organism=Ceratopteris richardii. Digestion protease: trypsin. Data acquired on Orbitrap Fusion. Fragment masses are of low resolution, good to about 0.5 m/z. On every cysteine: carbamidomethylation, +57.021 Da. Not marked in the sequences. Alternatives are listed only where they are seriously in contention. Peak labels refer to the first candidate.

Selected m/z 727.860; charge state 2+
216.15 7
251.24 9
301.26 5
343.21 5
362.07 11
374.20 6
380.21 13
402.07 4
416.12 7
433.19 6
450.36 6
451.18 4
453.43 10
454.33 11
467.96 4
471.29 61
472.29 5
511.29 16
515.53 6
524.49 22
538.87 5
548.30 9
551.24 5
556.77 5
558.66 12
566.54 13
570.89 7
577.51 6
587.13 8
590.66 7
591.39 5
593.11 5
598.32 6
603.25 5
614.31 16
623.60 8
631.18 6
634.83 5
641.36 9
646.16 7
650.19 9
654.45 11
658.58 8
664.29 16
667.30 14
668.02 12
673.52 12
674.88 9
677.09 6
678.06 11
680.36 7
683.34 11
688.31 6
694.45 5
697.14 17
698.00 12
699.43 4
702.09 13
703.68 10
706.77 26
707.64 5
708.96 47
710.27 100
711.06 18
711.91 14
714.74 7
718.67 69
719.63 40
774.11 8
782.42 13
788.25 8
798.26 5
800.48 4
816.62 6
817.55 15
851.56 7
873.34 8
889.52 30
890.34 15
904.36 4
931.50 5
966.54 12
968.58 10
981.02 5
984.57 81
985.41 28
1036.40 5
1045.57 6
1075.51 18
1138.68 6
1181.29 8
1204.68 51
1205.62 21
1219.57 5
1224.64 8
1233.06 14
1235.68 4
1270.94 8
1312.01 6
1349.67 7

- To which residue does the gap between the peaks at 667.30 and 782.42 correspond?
  Taking the difference yields 115.12, in agreement with aspartate (D), residue mass 115.03.

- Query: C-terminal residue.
  Lysine, written K.

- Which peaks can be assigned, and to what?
  374.20 [y3 +NLK] | 471.29 [y4 +P] | 673.52 [y6 +SD] | 889.52 [y8 +TD] | 1075.51 [y10 +SV] | 1204.68 [y11 +E] | 251.24 [b2 +HL] | 380.21 [b3 +E] | 566.54 [b5 +SV] | 667.30 [b6 +T] | 782.42 [b7 +D] | 984.57 [b9 +SD] | 453.43 [y4-H2O] | 454.33 [y4-NH3] | 362.07 [b3-H2O] | 548.30 [b5-H2O] | 851.56 [b8-H2O] | 966.54 [b9-H2O] | 718.67 [precursor-H2O++] | 472.29 [y4 isotope] | 890.34 [y8 isotope] | 985.41 [b9 isotope] | 1205.62 [y11 isotope]

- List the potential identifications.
  HLESVTDSDPNLK
Confidence: 0.99
Competing matches: -